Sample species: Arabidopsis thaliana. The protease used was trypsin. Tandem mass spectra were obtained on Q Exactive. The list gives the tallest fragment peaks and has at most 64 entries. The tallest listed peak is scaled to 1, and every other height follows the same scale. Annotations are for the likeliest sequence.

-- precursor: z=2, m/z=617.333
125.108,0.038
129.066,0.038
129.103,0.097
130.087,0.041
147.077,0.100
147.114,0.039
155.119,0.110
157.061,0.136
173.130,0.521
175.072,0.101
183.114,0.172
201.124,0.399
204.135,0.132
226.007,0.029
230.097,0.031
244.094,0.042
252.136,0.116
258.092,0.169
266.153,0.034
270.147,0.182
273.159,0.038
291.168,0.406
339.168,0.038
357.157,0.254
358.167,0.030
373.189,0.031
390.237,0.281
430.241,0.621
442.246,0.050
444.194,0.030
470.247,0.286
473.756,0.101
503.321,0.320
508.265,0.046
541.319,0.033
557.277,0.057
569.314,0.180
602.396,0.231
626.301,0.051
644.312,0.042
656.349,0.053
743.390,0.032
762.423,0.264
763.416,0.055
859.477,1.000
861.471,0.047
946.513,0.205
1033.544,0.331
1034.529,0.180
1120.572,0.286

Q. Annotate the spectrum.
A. 147.114 (y1 +K), 204.135 (y2 +G), 291.168 (y3 +S), 390.237 (y4 +V), 503.321 (y5 +L), 602.396 (y6 +V), 762.423 (y7 +C[Carbamidomethyl]), 859.477 (y8 +P), 430.241 (y8²⁺), 946.513 (y9 +S), 473.756 (y9²⁺), 1033.544 (y10 +S), 1120.572 (y11 +S), 201.124 (b2 +LS), 129.103 (y1-H2O), 130.087 (y1-NH3), 273.159 (y3-H2O), 508.265 (y10-H2O²⁺), 183.114 (b2-H2O), 270.147 (b3-H2O), 173.130 (a2), 147.077 (internal SS-CO), 157.061 (internal SS-H2O), 175.072 (internal SS), 230.097 (internal PC[Carbamidomethyl]-CO), 258.092 (internal PC[Carbamidomethyl]), 444.194 (internal SPC[Carbamidomethyl]V), 470.247 (internal PC[Carbamidomethyl]VL), 569.314 (internal PC[Carbamidomethyl]VLV), 656.349 (internal PC[Carbamidomethyl]VLVS)

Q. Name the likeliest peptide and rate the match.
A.
- LSSSPC[Carbamidomethyl]VLVSGK | confident

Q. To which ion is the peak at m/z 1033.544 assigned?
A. Ion: y10. m/z: 1033.544. Corresponds to the last 10 residues (SSPCVLVSGK), charge 1+.